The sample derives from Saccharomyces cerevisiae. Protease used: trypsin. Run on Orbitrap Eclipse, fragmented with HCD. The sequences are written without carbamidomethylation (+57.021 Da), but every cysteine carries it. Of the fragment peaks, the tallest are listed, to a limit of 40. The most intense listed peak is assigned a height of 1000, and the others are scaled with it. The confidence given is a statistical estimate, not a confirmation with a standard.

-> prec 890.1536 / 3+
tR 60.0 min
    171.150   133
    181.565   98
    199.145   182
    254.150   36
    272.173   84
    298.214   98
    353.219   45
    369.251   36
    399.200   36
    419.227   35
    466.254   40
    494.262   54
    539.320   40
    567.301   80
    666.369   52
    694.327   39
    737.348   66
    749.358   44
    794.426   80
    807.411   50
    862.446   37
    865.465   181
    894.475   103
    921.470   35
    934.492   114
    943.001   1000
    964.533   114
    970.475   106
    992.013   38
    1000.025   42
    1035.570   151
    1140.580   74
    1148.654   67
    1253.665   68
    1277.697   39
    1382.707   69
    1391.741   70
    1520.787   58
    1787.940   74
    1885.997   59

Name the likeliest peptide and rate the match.
VVVATSLNPPK[Acetyl]ENELAVAQVTGHPR, 0.99

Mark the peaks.
y2 +PR at 272.173, y4 +GH at 466.254, y5 +T at 567.301, y6 +V at 666.369, y7 +Q at 794.426, y8 +A at 865.465, y9 +V at 964.533, y10 +A at 1035.570, y16 at 1787.940, y16(2+) at 894.475, y17(2+) +P at 943.001, y18(2+) +N at 1000.025, b2 +VV at 199.145, b3 +V at 298.214, b4 +A at 369.251, b13 at 1391.741, b14 +E at 1520.787, y17-NH3(2+) at 934.492, b6-H2O at 539.320, a2 at 171.150, internal PPK[Acetyl]E at 494.262, internal PPK[Acetyl]ENE at 737.348